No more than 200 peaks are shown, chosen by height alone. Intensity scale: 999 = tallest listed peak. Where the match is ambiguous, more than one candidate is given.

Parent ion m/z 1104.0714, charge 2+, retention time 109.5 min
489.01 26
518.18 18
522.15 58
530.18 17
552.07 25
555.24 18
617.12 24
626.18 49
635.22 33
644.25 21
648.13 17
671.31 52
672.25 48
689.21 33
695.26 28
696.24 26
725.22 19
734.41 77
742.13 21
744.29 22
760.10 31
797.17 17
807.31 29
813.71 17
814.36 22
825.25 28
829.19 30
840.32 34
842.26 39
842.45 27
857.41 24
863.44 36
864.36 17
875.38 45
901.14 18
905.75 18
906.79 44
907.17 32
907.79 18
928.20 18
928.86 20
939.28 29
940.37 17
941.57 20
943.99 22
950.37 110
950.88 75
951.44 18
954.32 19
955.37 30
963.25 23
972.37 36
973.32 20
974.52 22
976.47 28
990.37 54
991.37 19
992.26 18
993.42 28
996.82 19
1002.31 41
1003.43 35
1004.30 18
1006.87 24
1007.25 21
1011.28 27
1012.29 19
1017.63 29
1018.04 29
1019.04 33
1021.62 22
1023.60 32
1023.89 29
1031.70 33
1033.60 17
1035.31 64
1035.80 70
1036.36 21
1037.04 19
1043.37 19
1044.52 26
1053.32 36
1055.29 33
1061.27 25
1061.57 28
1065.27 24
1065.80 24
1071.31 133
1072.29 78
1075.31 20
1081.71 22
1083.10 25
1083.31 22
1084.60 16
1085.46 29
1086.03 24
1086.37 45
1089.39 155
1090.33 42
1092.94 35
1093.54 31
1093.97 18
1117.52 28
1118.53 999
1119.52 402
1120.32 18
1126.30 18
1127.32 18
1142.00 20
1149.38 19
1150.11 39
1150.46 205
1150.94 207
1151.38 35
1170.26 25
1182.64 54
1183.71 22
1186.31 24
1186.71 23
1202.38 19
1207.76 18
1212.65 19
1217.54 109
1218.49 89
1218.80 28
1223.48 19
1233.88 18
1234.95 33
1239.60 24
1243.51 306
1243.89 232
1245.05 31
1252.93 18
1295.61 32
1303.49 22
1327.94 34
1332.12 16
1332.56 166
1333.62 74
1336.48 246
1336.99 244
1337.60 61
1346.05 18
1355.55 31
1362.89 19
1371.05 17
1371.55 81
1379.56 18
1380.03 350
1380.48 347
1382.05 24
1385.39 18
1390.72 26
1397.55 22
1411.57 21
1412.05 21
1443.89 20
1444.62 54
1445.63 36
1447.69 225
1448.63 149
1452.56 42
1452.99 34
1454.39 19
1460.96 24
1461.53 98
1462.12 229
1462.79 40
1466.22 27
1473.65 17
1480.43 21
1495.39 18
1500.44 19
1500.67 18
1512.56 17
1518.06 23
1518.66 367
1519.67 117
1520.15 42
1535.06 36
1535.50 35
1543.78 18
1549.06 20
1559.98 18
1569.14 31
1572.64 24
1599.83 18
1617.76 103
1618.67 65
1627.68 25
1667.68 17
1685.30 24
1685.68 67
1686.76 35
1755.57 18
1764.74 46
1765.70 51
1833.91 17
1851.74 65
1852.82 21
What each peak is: 522.15 (y4) | 635.22 (y5) | 734.41 (y6) | 863.44 (y7) | 950.37 (y8) | 1118.53 (y10) | 1217.54 (y11) | 1332.56 (y12) | 1447.69 (y13) | 1518.66 (y14) | 1617.76 (y15) | 1764.74 (y16) | 1851.74 (y17) | 689.21 (b7) | 875.38 (b9) | 990.37 (b10) | 1089.39 (b11) | 1572.64 (b16) | 1685.68 (b17) | 671.31 (b7-H2O) | 972.37 (b10-H2O) | 1071.31 (b11-H2O) | 864.36 (y7 iso1) | 991.37 (b10 iso1) | 1090.33 (b11 iso1) | 1119.52 (y10 iso1) | 1218.49 (y11 iso1) | 1333.62 (y12 iso1) | 1448.63 (y13 iso1) | 1519.67 (y14 iso1) | 1618.67 (y15 iso1) | 1686.76 (b17 iso1) | 1765.70 (y16 iso1) | 1852.82 (y17 iso1)
Hits:
1) GIGQSFVADDVPASEVISFLR (confidence 99%)
Calculated mass: 2206.1270 Da
Error: +0.6 ppm
Bonds covered: 13 of 20
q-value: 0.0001

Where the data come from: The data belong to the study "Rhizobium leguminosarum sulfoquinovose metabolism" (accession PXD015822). The biological source of the sample is Rhizobium cf. leguminosarum. The digest was prepared with trypsin. Acquired on LTQ Orbitrap Elite with CID. Expect fragment mass errors of up to 0.5 m/z.